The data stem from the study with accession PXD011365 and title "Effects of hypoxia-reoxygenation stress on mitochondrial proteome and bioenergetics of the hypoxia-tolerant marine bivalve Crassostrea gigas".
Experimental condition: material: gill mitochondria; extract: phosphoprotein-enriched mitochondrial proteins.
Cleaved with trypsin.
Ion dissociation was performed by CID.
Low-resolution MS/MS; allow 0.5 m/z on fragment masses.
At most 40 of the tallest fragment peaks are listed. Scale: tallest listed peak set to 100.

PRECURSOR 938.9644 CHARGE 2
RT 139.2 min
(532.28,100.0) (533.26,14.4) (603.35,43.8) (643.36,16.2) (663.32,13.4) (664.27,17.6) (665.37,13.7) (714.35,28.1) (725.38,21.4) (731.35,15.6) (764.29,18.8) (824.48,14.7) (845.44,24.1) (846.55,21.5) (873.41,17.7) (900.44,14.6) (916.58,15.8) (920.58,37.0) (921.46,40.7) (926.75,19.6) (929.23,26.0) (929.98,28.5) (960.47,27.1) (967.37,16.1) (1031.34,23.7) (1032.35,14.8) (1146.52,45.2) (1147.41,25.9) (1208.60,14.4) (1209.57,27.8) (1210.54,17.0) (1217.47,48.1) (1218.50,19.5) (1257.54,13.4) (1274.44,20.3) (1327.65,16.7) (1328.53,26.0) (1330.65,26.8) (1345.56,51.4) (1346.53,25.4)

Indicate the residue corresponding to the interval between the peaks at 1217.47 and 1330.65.
They sit 113.18 apart, and that matches leucine or isoleucine (L/I) (residue mass 113.08).

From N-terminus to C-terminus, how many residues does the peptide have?
It has 17 residues.

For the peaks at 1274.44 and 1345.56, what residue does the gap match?
The step is 71.12; alanine (A) has residue mass 71.04 and matches it.

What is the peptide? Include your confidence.
1. DNLGFLADADNQAPFLR 99%

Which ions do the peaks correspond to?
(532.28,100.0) [y(4)] (533.26,14.4) [y(4) 13C] (603.35,43.8) [y(5)] (643.36,16.2) [b(6)-NH3] (663.32,13.4) [?] (664.27,17.6) [?] (665.37,13.7) [?] (714.35,28.1) [b(7)-NH3 or y(6)-NH3] (725.38,21.4) [?] (731.35,15.6) [b(7) or y(6)] (764.29,18.8) [?] (824.48,14.7) [y(15)^2] (845.44,24.1) [y(7)] (846.55,21.5) [?] (873.41,17.7) [?] (900.44,14.6) [b(9)-NH3] (916.58,15.8) [?] (920.58,37.0) [?] (921.46,40.7) [?] (926.75,19.6) [?] (929.23,26.0) [?] (929.98,28.5) [precursor-H2O^2] (960.47,27.1) [y(8)] (967.37,16.1) [?] (1031.34,23.7) [?] (1032.35,14.8) [?] (1146.52,45.2) [y(10)] (1147.41,25.9) [y(10) 13C] (1208.60,14.4) [?] (1209.57,27.8) [?] (1210.54,17.0) [?] (1217.47,48.1) [y(11)] (1218.50,19.5) [y(11) 13C] (1257.54,13.4) [b(12)-NH3] (1274.44,20.3) [b(12)] (1327.65,16.7) [b(13)-H2O] (1328.53,26.0) [b(13)-NH3] (1330.65,26.8) [y(12)] (1345.56,51.4) [b(13)] (1346.53,25.4) [b(13) 13C]

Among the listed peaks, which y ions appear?
y4, y5, y7, y8, y10, y11, y12 and y15.